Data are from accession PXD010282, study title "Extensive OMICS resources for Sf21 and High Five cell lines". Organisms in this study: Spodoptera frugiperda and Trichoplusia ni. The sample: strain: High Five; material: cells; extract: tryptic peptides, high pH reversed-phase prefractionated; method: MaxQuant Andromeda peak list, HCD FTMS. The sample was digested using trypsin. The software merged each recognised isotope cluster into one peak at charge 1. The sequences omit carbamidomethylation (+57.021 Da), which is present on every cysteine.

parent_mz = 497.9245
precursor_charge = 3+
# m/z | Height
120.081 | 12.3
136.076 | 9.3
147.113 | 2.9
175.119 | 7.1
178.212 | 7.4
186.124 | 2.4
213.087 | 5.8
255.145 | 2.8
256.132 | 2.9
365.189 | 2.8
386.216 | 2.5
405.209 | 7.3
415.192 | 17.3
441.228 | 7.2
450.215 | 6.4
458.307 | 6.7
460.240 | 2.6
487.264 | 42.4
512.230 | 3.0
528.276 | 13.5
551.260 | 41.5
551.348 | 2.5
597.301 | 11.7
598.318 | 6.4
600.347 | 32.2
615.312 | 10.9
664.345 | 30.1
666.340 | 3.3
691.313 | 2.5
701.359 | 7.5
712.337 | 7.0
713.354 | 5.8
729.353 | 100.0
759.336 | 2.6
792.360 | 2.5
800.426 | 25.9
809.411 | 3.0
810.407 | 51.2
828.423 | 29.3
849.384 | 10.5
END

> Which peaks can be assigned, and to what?
175.119 is y1 +R | 450.215 is y3 +QM(ox) | 551.260 is y4 +T | 664.345 is y5 +L | 415.192 is b3 +REE | 528.276 is b4 +L | 615.312 is b5 +S | 729.353 is b6 +N | 828.423 is b7 +V | 386.216 is y3-CH4SO | 487.264 is y4-CH4SO | 600.347 is y5-CH4SO | 256.132 is b4-NH3 2+ | 597.301 is b5-H2O | 810.407 is b7-H2O | 701.359 is a6 | 800.426 is a7

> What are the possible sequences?
REELSNVLTQM(ox)R
Confidence in the match: confident, 99%

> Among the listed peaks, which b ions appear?
b3, b4, b5, b6 and b7.

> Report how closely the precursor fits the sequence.
Since the calculated m/z is 497.9243, the error works out to +0.4 ppm.

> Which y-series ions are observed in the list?
y1, y3, y4 and y5.